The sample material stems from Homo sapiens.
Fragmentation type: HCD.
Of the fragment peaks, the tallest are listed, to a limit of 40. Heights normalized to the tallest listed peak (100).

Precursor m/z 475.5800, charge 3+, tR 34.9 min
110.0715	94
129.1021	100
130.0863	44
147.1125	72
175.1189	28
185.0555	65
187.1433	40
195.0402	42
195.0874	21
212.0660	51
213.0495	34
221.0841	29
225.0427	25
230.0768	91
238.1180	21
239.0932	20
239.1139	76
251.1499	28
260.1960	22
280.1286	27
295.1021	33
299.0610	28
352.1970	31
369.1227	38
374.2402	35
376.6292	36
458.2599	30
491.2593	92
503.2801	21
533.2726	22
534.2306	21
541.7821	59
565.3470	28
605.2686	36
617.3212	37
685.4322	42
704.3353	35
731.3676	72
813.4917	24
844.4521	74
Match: N[+0.9840]NITHLNNENLK
Match probability: 0.40
Alternative assignments: NN[+0.9840]ITHLNNENLK (0.30); NNITHLNNENLK at M+1 (0.20)
Source protein: Cyclin-dependent kinase 5 activator 1 (CDK5R1, Q15078) | Protein positions: 76-87 | Protein's organism: Homo sapiens | Precursor neutral mass: 1423.718 Da
Peak identities (top candidate):
110.0715	94 <imm H>
129.1021	100 <y1-H2O>
130.0863	44 <y1-NH3>
147.1125	72 <y1>
175.1189	28 <?>
185.0555	65 <?>
187.1433	40 <?>
195.0402	42 <?>
195.0874	21 <?>
212.0660	51 <b2-H2O>
213.0495	34 <b2-NH3>
221.0841	29 <?>
225.0427	25 <?>
230.0768	91 <b2>
238.1180	21 <?>
239.0932	20 <?>
239.1139	76 <int. TH>
251.1499	28 <int. HL>
260.1960	22 <y2>
280.1286	27 <?>
295.1021	33 <?>
299.0610	28 <?>
352.1970	31 <int. ITH>
369.1227	38 <?>
374.2402	35 <y3>
376.6292	36 <?>
458.2599	30 <?>
491.2593	92 <y8^2>
503.2801	21 <y4>
533.2726	22 <y9-NH3^2>
534.2306	21 <?>
541.7821	59 <y9^2>
565.3470	28 <?>
605.2686	36 <?>
617.3212	37 <y5>
685.4322	42 <?>
704.3353	35 <?>
731.3676	72 <y6>
813.4917	24 <?>
844.4521	74 <y7>